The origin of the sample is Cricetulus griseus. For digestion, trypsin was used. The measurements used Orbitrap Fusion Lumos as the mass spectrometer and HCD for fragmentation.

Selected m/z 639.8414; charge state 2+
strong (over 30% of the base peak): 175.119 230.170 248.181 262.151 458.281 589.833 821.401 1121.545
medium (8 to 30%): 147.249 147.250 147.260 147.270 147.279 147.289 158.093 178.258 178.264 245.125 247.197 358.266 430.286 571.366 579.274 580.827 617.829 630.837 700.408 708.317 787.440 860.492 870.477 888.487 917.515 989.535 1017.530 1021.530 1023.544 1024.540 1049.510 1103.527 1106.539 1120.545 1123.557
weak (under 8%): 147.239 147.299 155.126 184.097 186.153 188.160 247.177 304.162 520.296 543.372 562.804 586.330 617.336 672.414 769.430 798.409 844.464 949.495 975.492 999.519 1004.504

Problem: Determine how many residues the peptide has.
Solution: 8 residues in total.

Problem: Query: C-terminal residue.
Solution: Arginine, R.

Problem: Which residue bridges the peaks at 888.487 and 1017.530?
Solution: The spacing comes out at 129.043. That corresponds to glutamate (E), residue mass 129.043.

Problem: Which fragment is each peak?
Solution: 175.119 y1; 262.151 y2; 579.274 y5; 708.317 y6; 821.401 y7; 458.281 b1; 571.366 b2; 700.408 b3; 787.440 b4; 888.487 b5; 1017.530 b6; 158.093 y1-NH3; 245.125 y2-NH3; 769.430 b4-H2O; 870.477 b5-H2O; 999.519 b6-H2O; 430.286 a1; 543.372 a2; 672.414 a3; 860.492 a5; 989.535 a6; 630.837 prec-H2O²⁺; 230.170 cleaved tag

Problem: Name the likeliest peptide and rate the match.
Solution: (tmt)-K(succ)LESTESR (0.90)